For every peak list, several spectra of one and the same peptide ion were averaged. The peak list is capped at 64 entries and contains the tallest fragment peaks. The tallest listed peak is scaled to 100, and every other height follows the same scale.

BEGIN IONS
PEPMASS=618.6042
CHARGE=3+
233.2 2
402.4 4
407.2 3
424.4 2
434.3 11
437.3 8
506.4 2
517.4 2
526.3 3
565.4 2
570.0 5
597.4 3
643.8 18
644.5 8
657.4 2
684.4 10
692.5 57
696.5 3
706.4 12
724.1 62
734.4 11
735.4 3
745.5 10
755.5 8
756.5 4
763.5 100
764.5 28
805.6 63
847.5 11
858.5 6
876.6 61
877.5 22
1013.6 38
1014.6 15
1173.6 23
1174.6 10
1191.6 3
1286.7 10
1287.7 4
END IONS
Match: DEYC[Carbamidomethyl]LC[Carbamidomethyl]HLATGDMLR
Probability: 99%
Mods: carbamidomethylation on C4 and carbamidomethylation on C6
Molecular formula: C76H120N22O26S3
Theoretical neutral mass: 1852.7906 Da
Matched intensity: 82%
Cleavages seen: 8 of 14
Order not fixed by the main ion series: D1-E2, T10-R15
Peak identities:
402.4  y3-17
643.8  y11^2
692.5  y6
724.1  y12^2
745.5  y7-18
763.5  y7
764.5  y7 isotope
805.6  y13^2
858.5  y8-18
876.6  y8
877.5  y8 isotope
1013.6  y9
1014.6  y9 isotope
1173.6  y10
1174.6  y10 isotope
1286.7  y11
1287.7  y11 isotope

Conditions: The sample comes from Zea mays. Peptides were fragmented with HCD. Fragment m/z values are accurate only to about 0.5.